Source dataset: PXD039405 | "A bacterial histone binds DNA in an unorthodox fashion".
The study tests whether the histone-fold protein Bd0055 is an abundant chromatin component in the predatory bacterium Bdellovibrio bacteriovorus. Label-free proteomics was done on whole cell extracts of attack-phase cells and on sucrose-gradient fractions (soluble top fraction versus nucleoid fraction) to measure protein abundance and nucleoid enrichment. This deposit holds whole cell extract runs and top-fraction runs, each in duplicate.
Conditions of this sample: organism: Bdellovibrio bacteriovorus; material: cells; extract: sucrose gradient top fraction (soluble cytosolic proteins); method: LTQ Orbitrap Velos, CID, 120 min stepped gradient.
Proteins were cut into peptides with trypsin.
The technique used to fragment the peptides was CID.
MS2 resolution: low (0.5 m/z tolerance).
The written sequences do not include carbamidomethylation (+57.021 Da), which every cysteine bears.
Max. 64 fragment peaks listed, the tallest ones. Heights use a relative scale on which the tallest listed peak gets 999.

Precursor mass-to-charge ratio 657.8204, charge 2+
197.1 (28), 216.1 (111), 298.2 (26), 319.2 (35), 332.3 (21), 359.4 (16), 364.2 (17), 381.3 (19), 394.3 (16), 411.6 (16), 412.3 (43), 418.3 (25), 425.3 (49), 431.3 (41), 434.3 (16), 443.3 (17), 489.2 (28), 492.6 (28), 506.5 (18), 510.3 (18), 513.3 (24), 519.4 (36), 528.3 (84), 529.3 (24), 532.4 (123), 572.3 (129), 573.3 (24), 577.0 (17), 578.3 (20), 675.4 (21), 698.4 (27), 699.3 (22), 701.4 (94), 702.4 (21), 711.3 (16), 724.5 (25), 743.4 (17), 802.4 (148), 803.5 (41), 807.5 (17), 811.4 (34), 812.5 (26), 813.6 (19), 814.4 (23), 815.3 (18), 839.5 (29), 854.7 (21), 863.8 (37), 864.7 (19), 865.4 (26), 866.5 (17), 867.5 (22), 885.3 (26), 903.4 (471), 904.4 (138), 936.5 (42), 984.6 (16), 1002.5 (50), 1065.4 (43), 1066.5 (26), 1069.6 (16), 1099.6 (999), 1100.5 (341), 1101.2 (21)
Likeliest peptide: SQPVTTEFYSR
Estimated confidence: 0.99
Formula: C58H87N15O20
Monoisotopic mass: 1313.6252 Da
Precursor error: +0.8 ppm
Source protein: Uncharacterized protein (Bd2680, Q6MJT8)
Protein positions: 194-204
Taxon: Bdellovibrio bacteriovorus
Order not fixed by the main ion series: S1-Q2, Y9-R11
What each peak is: [(216.1, "b2"), (412.3, "b4"), (425.3, "y3"), (513.3, "b5"), (572.3, "y4"), (573.3, "y4 isotope"), (701.4, "y5"), (702.4, "y5 isotope"), (743.4, "b7"), (802.4, "y6"), (803.5, "y6 isotope"), (903.4, "y7"), (904.4, "y7 isotope"), (1002.5, "y8"), (1099.6, "y9"), (1100.5, "y9 isotope")]